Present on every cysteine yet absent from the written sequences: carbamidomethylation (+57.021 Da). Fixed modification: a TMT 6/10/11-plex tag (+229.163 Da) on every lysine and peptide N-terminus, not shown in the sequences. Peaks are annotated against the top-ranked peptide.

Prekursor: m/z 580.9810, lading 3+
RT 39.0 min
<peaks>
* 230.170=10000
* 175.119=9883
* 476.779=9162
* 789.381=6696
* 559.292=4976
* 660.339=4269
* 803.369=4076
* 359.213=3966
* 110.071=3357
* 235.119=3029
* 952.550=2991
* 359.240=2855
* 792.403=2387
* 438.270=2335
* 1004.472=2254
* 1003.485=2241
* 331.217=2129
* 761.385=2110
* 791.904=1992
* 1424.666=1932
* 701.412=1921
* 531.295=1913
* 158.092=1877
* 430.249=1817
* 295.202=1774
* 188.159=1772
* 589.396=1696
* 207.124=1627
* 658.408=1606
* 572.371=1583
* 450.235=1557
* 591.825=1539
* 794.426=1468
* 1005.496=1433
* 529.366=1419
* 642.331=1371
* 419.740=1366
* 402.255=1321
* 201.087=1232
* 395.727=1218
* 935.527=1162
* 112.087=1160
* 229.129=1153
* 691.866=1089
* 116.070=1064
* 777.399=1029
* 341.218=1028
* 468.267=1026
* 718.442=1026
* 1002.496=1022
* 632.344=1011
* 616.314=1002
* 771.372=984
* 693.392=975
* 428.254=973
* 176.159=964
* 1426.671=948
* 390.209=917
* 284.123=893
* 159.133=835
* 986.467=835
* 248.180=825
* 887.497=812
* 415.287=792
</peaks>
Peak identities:
175.119 y1 +R
589.396 y3 +GK
295.202 y3^2+
718.442 y4 +E
428.254 y5^2+ +H
952.550 y6 +P
476.779 y6^2+
591.825 y8^2+ +TE
691.866 y10^2+ +AE
359.213 b1 +E
430.249 b2 +A
559.292 b3 +E
660.339 b4 +T
789.381 b5 +E
158.092 y1-NH3
572.371 y3-NH3
701.412 y4-NH3
419.740 y5-NH3^2+
935.527 y6-NH3
468.267 y6-NH3^2+
642.331 b4-H2O
771.372 b5-H2O
331.217 a1
402.255 a2
531.295 a3
632.344 a4
761.385 a5
201.087 internal-AE
207.124 internal-PH-CO
235.119 internal-PH
415.287 internal-GK
110.071 immonium H
112.087 immonium R-NH3
230.170 whole tag
Peptide matches: {"EAETEPHEGKR": "almost certain, 99%"}
Modified residues: only the fixed ones
Formula: C68[13C]8H123N19[15N]2O25
Precursor error: +0.2 ppm
Intensity explained: 67%
Bond coverage: 9 of 10
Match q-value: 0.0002
Taxon: Homo sapiens
Residues the ladder does not order: G9-K10

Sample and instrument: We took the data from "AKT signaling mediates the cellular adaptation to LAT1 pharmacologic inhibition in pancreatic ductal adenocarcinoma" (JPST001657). The biological source of the sample is Homo sapiens. Recorded for this sample: strain: MIA PaCa-2; material: cells. Proteolytic enzyme: trypsin. Acquisition was done on Q Exactive.